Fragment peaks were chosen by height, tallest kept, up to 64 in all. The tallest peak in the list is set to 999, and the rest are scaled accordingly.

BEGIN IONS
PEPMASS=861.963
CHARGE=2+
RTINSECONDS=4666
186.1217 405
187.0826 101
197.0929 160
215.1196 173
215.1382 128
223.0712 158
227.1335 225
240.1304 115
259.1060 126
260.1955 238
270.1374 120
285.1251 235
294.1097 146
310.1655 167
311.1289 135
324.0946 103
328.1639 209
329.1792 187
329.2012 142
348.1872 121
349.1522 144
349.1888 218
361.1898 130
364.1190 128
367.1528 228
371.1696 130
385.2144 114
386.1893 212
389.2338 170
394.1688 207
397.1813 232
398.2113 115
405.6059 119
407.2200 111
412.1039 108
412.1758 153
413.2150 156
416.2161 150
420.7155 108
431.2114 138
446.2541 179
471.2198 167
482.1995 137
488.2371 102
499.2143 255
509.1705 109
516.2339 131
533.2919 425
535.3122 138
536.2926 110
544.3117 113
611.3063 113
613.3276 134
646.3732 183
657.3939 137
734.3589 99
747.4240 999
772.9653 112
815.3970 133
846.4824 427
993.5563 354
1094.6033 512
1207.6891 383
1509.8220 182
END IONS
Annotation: 747.4240: y7, 1094.6033: y10, 846.4824: y8, 533.2919: y5, 186.1217: a2, 1207.6891: y11, 993.5563: y9, 499.2143: b5-NH3, 260.1955: y2, 397.1813: b4-H2O, 328.1639: b3, 646.3732: y6, 1509.8220: y14, 446.2541: y4, 389.2338: y3, 197.0929: b2-NH3, 311.1289: b3-NH3, 516.2339: b5, 215.1382: internal-TL, 348.1872: internal-TFV, 611.3063: b6-H2O
Call: NVNSTLTFVTLSGELK
Certainty: confident, 99%
Competing matches: none in contention
Modifications: none
Monoisotopic mass: 1721.9200 Da
Explained intensity: 49%
Backbone bonds with an ion: 12 of 15
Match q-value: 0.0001
Measured neutral mass: 1721.911 Da

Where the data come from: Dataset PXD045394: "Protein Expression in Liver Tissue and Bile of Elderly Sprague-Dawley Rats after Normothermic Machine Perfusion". The sample derives from Rattus norvegicus. Sample details: strain: Sprague-Dawley; material: liver tissue. Proteolysis was carried out with trypsin. The experiment used impact II as its mass spectrometer.